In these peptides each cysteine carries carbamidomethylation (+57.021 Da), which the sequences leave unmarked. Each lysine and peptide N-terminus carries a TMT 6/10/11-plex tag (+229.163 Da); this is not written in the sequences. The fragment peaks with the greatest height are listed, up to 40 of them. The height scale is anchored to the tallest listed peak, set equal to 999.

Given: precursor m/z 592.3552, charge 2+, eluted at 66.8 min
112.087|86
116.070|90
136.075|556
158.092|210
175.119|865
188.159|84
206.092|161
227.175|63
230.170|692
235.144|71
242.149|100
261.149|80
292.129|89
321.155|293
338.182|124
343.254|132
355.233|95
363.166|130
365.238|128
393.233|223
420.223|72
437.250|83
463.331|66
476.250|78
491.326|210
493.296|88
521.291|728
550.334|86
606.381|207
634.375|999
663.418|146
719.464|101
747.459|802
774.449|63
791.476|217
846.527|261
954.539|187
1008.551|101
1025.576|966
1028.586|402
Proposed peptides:
1. YQLLVYR	99%
Modified residues: only the fixed ones; Theoretical neutral mass: 1182.6964 Da; Mass error: -0.5 ppm; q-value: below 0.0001; Observed mass: 1182.696 Da
Ion assignments: 634.375 b3, 175.119 y1, 747.459 b4, 521.291 b2, 230.170 whole tag, 136.075 imm(Y), 321.155 y2-NH3, 846.527 b5, 393.233 b1, 791.476 y6, 158.092 y1-NH3, 606.381 a3, 663.418 y5, 365.238 a1, 338.182 y2, 719.464 a4, 242.149 internal QL, 355.233 internal QLL, 493.296 a2, 550.334 y4, 112.087 imm(R-NH3), 437.250 y3, 420.223 y3-NH3, 774.449 y6-NH3, 227.175 internal LL

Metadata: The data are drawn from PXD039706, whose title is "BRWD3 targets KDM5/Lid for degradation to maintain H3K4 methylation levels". Taxon: Drosophila melanogaster. The sample: material: embryos; time: 18-24 h after egg laying; extract: anti-HA immunoprecipitation; mixed conditions: BRWD3-HA IP and Oregon-R control IP, 3 replicates each. Cleaved with trypsin. For these measurements the instrument was Orbitrap Fusion and fragmentation was done by HCD.